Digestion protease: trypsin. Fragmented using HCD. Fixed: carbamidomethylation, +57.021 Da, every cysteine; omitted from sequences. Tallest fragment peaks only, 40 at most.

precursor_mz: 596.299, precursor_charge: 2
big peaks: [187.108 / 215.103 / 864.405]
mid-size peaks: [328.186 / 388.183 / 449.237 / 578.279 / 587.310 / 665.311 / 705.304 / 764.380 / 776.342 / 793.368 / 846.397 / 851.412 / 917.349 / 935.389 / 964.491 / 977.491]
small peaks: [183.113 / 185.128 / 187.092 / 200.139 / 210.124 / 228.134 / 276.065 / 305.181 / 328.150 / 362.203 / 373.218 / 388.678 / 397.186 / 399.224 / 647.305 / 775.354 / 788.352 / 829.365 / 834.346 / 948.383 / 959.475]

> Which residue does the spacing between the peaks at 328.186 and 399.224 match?
The difference is 71.038, which corresponds to alanine (A), residue mass 71.037.

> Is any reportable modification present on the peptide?
Yes, deamidation on Q7.

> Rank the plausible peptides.
#1 DVIAQSQ(+0.98)SGTGK: very high, 99%

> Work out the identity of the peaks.
305.181 -> y(3), 362.203 -> y(4), 449.237 -> y(5), 578.279 -> y(6), 665.311 -> y(7), 793.368 -> y(8), 397.186 -> y(8)^2, 864.405 -> y(9), 977.491 -> y(10), 215.103 -> b(2), 328.186 -> b(3), 399.224 -> b(4), 647.305 -> y(7)-H2O, 775.354 -> y(8)-H2O, 776.342 -> y(8)-NH3, 388.183 -> y(8)-H2O^2, 388.678 -> y(8)-NH3^2, 846.397 -> y(9)-H2O, 959.475 -> y(10)-H2O, 187.108 -> a(2), 185.128 -> int(IA)

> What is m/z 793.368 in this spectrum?
The peak at m/z 793.368 belongs to y(8), i.e. the last 8 residues (QSQSGTGK), charge 1+.

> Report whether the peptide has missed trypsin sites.
Zero.

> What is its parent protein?
Eukaryotic initiation factor 4A-III (EIF4A3, P38919), residues 77 to 88.